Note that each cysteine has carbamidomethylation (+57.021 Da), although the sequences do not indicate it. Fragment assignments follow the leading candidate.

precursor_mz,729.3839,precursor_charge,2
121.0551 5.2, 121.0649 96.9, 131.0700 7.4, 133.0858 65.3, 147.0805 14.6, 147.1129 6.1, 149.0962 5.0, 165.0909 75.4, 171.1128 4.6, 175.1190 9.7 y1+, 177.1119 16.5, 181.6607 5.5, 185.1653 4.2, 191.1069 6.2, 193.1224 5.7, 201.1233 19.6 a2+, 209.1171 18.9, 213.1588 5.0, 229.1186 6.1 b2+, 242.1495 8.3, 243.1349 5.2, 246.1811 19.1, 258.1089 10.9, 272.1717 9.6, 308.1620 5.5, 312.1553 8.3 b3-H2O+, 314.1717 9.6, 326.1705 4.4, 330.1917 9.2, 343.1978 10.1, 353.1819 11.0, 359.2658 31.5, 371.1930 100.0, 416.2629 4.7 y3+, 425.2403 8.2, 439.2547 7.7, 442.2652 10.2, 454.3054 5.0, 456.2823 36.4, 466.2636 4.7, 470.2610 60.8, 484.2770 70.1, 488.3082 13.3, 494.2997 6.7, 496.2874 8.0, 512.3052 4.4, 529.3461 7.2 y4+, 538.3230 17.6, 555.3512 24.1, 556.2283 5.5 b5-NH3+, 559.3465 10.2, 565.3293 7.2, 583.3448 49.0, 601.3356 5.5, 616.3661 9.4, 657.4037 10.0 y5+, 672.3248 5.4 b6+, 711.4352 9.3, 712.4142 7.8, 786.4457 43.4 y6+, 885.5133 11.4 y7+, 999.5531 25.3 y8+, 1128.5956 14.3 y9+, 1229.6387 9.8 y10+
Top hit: DLTENVEQLQIR [99%]
Modified residues: none
Chemical formula: C61H104N18O23
Error: +0.7 ppm
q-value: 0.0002
Protein's organism: Mycobacterium tuberculosis
Measured neutral mass: 1456.753 Da
Order not fixed by the main ion series: D1-L2, Q10-I11

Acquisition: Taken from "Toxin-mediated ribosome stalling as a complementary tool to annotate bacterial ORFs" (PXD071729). Sample origin: Mycobacterium tuberculosis H37Rv. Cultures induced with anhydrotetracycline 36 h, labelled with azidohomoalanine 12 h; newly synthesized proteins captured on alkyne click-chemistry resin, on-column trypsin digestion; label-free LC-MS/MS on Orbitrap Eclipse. The digestion used trypsin. Data were collected on Orbitrap Eclipse.